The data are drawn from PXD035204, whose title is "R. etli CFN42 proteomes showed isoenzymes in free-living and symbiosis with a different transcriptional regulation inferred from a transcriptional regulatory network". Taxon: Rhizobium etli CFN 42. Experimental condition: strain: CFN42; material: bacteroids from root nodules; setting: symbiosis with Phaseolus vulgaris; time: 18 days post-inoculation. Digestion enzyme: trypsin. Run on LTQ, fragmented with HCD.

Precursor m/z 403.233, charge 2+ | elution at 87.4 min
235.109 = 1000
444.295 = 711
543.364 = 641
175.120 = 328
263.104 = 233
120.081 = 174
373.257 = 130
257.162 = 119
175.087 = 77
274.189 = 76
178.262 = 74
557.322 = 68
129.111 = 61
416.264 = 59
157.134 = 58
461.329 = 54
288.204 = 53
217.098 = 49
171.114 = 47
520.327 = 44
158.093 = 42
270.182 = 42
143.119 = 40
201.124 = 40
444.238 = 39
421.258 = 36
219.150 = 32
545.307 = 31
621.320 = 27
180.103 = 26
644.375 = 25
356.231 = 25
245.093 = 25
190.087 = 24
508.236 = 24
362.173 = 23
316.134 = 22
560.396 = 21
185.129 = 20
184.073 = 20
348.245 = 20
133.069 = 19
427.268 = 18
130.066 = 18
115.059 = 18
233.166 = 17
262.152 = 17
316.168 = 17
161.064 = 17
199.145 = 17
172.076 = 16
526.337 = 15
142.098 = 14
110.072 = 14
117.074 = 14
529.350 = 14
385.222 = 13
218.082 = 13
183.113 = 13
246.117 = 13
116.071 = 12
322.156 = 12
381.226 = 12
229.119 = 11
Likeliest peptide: DFVAVVR (secure, 99%)
Modified residues: none
Molecular formula: C37H60N10O10
Monoisotopic mass: 804.4494 Da
Explained intensity: 74%
Backbone bonds with an ion: 5 of 6
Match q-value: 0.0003
Protein match: Phosphogluconate dehydratase (edd, Q2KCB8)
Protein positions: 472-478
Precursor neutral mass: 804.451 Da
Peaks accounted for:
mz,ion
120.08,imm. F
143.12,int. VA-CO
158.09,y1-NH3
171.11,int. VA
175.12,y1
199.15,int. VV
235.11,a2
245.09,b2-H2O
257.16,y2-NH3
263.10,b2
270.18,int. VAV
274.19,y2
356.23,y3-NH3
362.17,b3
373.26,y3
427.27,y4-NH3
444.30,y4
526.34,y5-NH3
543.36,y5